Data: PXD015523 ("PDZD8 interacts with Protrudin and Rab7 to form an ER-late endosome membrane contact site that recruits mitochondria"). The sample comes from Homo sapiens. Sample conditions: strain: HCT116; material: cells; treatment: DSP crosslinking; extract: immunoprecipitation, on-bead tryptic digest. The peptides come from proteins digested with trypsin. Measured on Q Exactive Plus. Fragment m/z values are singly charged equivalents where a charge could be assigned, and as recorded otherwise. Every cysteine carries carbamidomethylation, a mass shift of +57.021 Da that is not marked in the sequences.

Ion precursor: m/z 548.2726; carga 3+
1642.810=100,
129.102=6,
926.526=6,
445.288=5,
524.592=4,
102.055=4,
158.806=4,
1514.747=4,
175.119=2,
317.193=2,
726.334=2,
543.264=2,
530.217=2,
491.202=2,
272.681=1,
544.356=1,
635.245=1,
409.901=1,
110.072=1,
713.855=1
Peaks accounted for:
175.12 → y1+
317.19 → y3+
445.29 → y4+
544.36 → y5+
272.68 → y5++
1514.75 → y14+
524.59 → y15+++
726.33 → b8+
543.26 → y10-H2O++
1642.81 → precursor+
102.06 → Imm-E
Putative peptide: AGPKADGEEDEVKAAR
Est. probability: 90%
Next best: none in contention
Molecular formula: C67H111N21O27
Monoisotopic mass: 1641.7958 Da
Mass error: +0.1 ppm
Matched intensity: 84%
Backbone bonds with an ion: 7 of 15
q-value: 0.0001
From protein: Spliceosome associated factor 3, U4/U6 recycling protein (SART3, Q15020)
Position in protein: 18-33
Taxon: Homo sapiens
Precursor neutral mass: 1641.796 Da
Order taken from the database: P3-E8, E9-E11